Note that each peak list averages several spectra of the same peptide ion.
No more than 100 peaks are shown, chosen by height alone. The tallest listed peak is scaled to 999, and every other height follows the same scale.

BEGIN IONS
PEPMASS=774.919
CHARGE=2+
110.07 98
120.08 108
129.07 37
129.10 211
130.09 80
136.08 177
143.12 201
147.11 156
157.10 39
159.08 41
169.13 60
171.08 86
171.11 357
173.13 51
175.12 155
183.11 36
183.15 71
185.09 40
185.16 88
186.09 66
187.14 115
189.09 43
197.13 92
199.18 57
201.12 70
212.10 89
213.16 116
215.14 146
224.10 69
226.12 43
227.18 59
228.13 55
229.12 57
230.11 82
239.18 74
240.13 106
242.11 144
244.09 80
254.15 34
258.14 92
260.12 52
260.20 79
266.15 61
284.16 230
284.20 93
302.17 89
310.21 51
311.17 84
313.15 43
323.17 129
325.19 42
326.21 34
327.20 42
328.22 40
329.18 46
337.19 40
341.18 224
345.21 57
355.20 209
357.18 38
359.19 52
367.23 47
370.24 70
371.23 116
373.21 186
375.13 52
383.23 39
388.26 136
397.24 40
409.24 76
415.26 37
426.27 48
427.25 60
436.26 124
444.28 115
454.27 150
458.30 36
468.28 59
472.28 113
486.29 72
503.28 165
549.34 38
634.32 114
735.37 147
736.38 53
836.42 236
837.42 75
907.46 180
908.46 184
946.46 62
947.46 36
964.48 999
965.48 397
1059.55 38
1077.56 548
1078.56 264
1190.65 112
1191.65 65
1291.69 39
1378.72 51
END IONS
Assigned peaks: y1 at 147.11, y2 at 260.20, y3 at 388.26, y4 at 503.28, y5 at 634.32, y6 at 735.37, y7 at 836.42, y8 at 907.46, y9 at 964.48, y10 at 1077.56, y11 at 1190.65, y12 at 1291.69, y13 at 1378.72, b2 at 171.11, b3 at 258.14, b4 at 359.19, b5 at 472.28, y1-H2O at 129.10, y1-NH3 at 130.09, y3-H2O at 370.24, y3-NH3 at 371.23, y9-H2O at 946.46, y10-H2O at 1059.55, b3-H2O at 240.13, b4-H2O at 341.18, b5-H2O at 454.27, a2 at 143.12, a5 at 444.28, int(GA) at 129.07, int(AS) at 159.08, int(ST-H2O) at 171.08, int(TL-CO) at 187.14, int(ST) at 189.09, int(TL-H2O) at 197.13, int(LL-CO) at 199.18, int(GAT-H2O) at 212.10, int(TL) at 215.14, int(LL) at 227.18, int(GAT) at 230.11, int(AST-H2O) at 242.11, int(DQ) at 244.09, int(AST) at 260.12, int(STL-H2O) at 284.16, int(LLG) at 284.20, int(STL) at 302.17, int(TLL-H2O) at 310.21, int(TLL) at 328.22, int(DQL) at 357.18, int(ASTL) at 373.21, int(MDQ) at 375.13, int(STLL) at 415.26, y6 isotope at 736.38, y7 isotope at 837.42, y8 isotope at 908.46, y9-H2O isotope at 947.46, y9 isotope at 965.48, y10 isotope at 1078.56, y11 isotope at 1191.65
Putative peptide: VASTLLGATTMDQLK
Reliability: 99%
Modified residues: none
Chemical formula: C66H117N17O23S
Theoretical neutral mass: 1547.8229 Da
Matched intensity: 73%
Protein: Protein tas (tas, P0A9T4)
Location: 302-316
Organism: Escherichia coli
Order taken from the database: V1-A2

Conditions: Biological source: Escherichia coli. Spectra were acquired by HCD fragmentation.